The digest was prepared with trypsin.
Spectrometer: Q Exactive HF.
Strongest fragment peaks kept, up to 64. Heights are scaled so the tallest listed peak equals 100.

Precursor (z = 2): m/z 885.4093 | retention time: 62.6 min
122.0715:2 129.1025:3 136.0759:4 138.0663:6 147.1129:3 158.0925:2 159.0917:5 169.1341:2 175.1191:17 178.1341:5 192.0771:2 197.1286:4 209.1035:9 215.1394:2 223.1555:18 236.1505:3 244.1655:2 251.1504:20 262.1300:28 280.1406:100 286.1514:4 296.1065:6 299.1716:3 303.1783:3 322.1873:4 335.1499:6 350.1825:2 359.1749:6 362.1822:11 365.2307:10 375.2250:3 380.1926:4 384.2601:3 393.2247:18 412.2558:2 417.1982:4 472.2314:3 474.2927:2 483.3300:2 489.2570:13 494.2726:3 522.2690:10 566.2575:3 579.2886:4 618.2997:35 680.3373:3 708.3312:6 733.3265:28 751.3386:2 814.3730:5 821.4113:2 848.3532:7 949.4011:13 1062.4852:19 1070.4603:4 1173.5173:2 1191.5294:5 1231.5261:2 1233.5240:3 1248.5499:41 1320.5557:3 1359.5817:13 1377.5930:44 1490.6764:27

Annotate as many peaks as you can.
{"158.0925": "y1-NH3", "159.0917": "imm(W)", "175.1191": "y1", "197.1286": "int LT-H2O", "209.1035": "int AH", "215.1394": "int LT", "223.1555": "int HL-CO", "251.1504": "int HL", "262.1300": "b3-H2O", "280.1406": "b3", "286.1514": "y2-NH3", "303.1783": "y2", "322.1873": "int AHL", "362.1822": "int HLE-H2O", "365.2307": "a4", "380.1926": "int HLE", "393.2247": "b4", "472.2314": "y3-NH3", "489.2570": "y3", "494.2726": "a5", "522.2690": "b5", "579.2886": "b6", "618.2997": "y4", "680.3373": "a7", "708.3312": "b7", "733.3265": "y5", "814.3730": "y13(2+)", "821.4113": "b8", "848.3532": "y6", "949.4011": "y7", "1062.4852": "y8", "1173.5173": "y9-H2O", "1191.5294": "y9", "1231.5261": "y10-NH3", "1248.5499": "y10", "1359.5817": "y11-H2O", "1377.5930": "y11", "1490.6764": "y12"}

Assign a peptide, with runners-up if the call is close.
AAHLEGELTDDEWQR (high)

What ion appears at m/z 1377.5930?
The peak at m/z 1377.5930 belongs to y11, i.e. the last 11 residues (EGELTDDEWQR), charge 1+.